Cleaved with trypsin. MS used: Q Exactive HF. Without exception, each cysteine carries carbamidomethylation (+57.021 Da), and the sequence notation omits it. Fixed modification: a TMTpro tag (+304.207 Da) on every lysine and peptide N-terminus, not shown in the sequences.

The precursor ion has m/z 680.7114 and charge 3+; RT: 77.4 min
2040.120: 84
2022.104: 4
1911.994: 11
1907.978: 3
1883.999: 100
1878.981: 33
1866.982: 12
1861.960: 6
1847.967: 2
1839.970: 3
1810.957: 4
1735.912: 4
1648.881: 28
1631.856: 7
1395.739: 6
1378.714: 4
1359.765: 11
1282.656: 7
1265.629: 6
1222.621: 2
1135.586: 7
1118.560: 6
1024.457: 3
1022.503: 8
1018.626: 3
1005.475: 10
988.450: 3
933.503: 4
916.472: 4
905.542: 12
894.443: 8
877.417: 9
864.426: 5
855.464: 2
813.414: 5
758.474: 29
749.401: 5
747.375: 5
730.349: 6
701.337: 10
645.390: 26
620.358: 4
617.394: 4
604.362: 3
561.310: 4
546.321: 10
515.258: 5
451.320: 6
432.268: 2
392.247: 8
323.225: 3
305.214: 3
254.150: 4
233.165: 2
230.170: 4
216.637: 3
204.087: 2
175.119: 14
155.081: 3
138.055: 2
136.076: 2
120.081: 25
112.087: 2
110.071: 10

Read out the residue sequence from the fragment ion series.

The precursor is at m/z 680.7114, its charge is 3+, and its neutral mass is 2039.112 Da.

The y series goes from the C-terminus, and its starting value is water plus a proton (19.018):
y1 175.119: +156.101 = R
y3 432.268: +257.149 = a mass that would fit R + T
y4 561.310: +129.042 = E
y 747.375: +186.065 = a mass that would fit W, or A + D, or E + G
y 894.443: +147.068 = F
y 1022.503: +128.060 = Q
y 1135.586: +113.083 = L/I
y 1282.656: +147.070 = F
y 1395.739: +113.083 = L/I
y 1648.881: +253.142 = a mass that would fit P + R
End of the y ladder to MH+: 391.24 = S with the terminal +304.21

b series, reading in from the N-terminus, initial value a proton (1.007):
b1 392.247: +391.240 = S with the terminal +304.21
b3 546.321: +154.074 = a mass that would fit G + P
b4 645.390: +99.069 = V
b5 758.474: +113.084 = L/I
b6 905.542: +147.068 = F
b7 1018.626: +113.084 = L/I

Combined: S<154.074>VLFLQF<186.065>E<257.149>R. These steps give only the mass of each gap. Leu and Ile weigh the same, so both are written L.

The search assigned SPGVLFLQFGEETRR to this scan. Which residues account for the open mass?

The gap of 154.074 is PG, calculated 154.074.
The gap of 186.065 is GE, calculated 186.064.
The gap of 257.149 is TR, calculated 257.149.
The whole peptide comes to 2039.112 Da, against 2039.112 measured.

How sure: 99%
Identified fragments:
112.09  R-NH3 immonium
120.08  F immonium
155.08  internal-PG
175.12  y1
216.64  y3++
254.15  internal-PGV
305.21  tag ion
392.25  b1
432.27  y3
546.32  b3
561.31  y4
617.39  a4
645.39  b4
730.35  y6-NH3
747.38  y6
758.47  b5
877.42  y7-NH3
894.44  y7
905.54  b6
933.50  b14++
1005.48  y8-NH3
1018.63  b7
1022.50  y8
1118.56  y9-NH3
1135.59  y9
1265.63  y10-NH3
1282.66  y10
1378.71  y11-NH3
1395.74  y11
1631.86  y14-NH3
1648.88  y14
2040.12  parent